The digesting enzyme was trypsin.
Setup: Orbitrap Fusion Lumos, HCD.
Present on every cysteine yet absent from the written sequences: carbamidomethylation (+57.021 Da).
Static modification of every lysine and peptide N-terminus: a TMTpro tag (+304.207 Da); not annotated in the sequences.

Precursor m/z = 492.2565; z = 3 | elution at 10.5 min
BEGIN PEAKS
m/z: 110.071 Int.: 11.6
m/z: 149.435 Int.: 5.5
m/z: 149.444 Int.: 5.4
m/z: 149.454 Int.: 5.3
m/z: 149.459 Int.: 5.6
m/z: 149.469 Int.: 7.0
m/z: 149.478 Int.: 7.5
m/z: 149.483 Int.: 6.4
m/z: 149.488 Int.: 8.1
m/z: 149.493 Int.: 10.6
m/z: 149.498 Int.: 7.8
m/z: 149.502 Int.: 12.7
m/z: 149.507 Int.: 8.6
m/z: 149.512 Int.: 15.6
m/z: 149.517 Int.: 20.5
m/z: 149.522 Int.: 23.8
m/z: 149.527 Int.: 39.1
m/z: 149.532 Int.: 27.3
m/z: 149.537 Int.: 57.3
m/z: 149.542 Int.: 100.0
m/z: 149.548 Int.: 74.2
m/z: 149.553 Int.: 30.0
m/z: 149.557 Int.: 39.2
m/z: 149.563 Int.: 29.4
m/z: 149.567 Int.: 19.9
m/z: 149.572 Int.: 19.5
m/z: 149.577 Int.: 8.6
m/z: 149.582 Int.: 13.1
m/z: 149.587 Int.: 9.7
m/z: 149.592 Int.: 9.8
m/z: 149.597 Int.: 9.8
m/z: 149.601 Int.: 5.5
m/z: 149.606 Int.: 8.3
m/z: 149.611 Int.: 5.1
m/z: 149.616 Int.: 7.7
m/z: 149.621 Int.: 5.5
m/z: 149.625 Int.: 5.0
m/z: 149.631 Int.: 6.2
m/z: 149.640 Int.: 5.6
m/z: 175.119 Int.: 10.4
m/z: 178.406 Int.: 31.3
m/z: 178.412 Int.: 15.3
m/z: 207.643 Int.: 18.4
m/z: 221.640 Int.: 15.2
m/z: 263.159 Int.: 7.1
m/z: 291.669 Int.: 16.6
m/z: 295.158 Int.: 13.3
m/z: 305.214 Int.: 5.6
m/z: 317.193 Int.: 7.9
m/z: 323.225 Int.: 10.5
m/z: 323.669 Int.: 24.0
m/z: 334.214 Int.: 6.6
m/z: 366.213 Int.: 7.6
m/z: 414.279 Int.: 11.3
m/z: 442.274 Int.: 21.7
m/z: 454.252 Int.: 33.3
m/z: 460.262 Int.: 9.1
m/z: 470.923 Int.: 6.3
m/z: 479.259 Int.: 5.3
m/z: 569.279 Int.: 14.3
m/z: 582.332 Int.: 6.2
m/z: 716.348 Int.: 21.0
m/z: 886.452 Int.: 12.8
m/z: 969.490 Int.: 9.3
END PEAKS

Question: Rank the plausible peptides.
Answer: HM[Oxidation]GLFDHAAR
P(correct): 99%
Alternatives: none

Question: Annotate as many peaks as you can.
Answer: y1 175.119; y3 317.193; y4 454.252; y5 569.279; y6 716.348; y8 886.452; b1 442.274; b1^2 221.640; b2^2 295.158; b3^2 323.669; y9-CH4SO 969.490; b3-CH4SO 582.332; a1 414.279; p-CH4SO^3 470.923; imm(H) 110.071; cleaved tag 305.214

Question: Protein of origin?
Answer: Isocitrate dehydrogenase [NAD] subunit alpha, mitochondrial (IDH3A, P50213), residues 317 to 326.